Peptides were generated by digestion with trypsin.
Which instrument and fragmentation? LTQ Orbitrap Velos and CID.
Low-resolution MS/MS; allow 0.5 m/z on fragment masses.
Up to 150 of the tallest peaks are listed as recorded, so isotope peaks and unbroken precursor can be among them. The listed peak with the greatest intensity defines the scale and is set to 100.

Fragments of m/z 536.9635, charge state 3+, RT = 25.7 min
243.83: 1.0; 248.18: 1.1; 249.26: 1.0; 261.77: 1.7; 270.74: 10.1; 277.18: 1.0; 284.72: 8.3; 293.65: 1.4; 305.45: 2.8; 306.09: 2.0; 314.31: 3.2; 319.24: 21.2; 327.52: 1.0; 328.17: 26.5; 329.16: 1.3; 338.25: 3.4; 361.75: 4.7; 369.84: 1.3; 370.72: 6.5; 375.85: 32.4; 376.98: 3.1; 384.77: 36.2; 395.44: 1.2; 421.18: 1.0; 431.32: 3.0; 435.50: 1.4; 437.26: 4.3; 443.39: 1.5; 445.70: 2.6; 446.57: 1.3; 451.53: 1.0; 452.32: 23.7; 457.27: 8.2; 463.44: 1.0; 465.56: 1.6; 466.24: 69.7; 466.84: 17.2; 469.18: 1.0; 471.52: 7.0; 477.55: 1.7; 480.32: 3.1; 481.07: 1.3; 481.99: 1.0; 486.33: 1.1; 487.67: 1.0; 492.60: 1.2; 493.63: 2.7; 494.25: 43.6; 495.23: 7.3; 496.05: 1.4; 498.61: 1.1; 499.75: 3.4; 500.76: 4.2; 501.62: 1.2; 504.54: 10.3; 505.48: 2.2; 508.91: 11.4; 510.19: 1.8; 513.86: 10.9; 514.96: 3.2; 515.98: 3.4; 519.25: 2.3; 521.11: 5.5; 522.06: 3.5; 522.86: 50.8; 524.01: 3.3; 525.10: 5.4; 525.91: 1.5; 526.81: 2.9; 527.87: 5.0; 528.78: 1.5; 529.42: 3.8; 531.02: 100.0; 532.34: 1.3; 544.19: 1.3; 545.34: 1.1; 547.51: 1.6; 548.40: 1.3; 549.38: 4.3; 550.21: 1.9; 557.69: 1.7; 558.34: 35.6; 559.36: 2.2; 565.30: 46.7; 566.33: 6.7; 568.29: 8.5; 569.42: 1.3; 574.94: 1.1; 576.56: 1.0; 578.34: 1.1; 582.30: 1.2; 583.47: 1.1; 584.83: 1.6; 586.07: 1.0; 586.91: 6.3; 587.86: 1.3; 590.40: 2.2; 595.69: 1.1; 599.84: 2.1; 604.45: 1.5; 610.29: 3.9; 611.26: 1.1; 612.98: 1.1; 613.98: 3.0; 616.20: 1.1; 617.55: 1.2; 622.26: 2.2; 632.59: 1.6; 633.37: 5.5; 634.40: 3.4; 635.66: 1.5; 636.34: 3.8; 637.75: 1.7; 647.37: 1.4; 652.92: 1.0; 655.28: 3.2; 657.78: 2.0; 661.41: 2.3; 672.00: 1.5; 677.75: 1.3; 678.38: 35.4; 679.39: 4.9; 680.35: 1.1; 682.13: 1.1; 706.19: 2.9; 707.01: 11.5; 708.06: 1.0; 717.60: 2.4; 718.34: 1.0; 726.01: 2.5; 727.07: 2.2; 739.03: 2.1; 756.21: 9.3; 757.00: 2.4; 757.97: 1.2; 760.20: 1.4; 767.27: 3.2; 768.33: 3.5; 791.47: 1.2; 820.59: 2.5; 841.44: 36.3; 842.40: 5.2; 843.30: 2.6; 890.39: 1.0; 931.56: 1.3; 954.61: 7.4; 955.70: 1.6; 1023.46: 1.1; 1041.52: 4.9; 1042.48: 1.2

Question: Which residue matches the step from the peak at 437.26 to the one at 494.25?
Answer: The spacing comes out at 56.99. That corresponds to glycine (G), residue mass 57.02.

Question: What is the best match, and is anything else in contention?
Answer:
1. [TMT6plex]-NSHSLYLAGVYR [99%]

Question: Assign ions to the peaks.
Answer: 284.72 is b3(2+), 328.17 is b4(2+), 338.25 is y2, 384.77 is b5(2+), 431.32 is b2, 437.26 is y3, 457.27 is b6-18(2+), 466.24 is b6(2+), 494.25 is y4, 495.23 is y4 M+1, 513.86 is b7-18(2+), 522.86 is b7(2+), 531.02 is prec-18(3+), 558.34 is b8(2+), 565.30 is y5, 566.33 is y5 M+1, 568.29 is b3, 569.42 is b3 M+1, 586.91 is b9(2+), 633.37 is y11(2+), 636.34 is b10(2+), 655.28 is b4, 678.38 is y6, 679.39 is y6 M+1, 768.33 is b5, 841.44 is y7, 842.40 is y7 M+1, 954.61 is y8, 955.70 is y8 M+1, 1041.52 is y9, 1042.48 is y9 M+1

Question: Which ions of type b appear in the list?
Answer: b2, b3, b4, b5, b6, b7, b8, b9 and b10.

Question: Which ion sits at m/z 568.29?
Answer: Ion b3 is the peak at m/z 568.29: the first 3 residues (NSH), charge 1+.

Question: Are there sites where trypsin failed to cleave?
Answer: None.

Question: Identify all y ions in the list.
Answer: y2, y3, y4, y5, y6, y7, y8, y9 and y11.